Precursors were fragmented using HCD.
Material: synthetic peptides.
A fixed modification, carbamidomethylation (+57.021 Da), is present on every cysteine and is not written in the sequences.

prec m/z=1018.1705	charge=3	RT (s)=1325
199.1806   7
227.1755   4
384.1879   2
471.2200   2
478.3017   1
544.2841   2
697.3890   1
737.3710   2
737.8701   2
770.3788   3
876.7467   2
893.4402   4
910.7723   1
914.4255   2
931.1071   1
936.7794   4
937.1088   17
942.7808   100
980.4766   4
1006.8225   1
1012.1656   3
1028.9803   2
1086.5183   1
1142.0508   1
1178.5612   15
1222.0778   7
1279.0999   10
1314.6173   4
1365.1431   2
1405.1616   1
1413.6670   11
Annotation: [(942.78, "y27(3+)"), (1178.56, "y22(2+)"), (1413.67, "y27(2+)"), (1279.10, "y24(2+)"), (1222.08, "y23(2+)"), (199.18, "a2"), (893.44, "y16(2+)"), (980.48, "y28(3+)"), (1314.62, "y25(2+)"), (227.18, "b2"), (770.38, "y7"), (1012.17, "prec-18(3+)"), (384.19, "int(PTAN)"), (1365.14, "y26(2+)"), (471.22, "int(PTANS)"), (737.87, "y13(2+)+i"), (737.37, "y13(2+)"), (544.28, "y5"), (1086.52, "y20(2+)"), (1405.16, "y27-17(2+)"), (478.30, "b5-18"), (697.39, "b7")]
Assignment: LLPTANSPSGSNQPTNPNRAQHPEGPQSR, highly likely
Modifications: none; Precursor mass error: +0.9 ppm; Share of listed intensity explained: 86%; Cleavages seen: 12 of 28; Neutral mass: 3051.490 Da; Residues whose order the peaks leave open: P8-S9, G10-Q13, P14-N16, P17-H22, P23-E24, G25-R29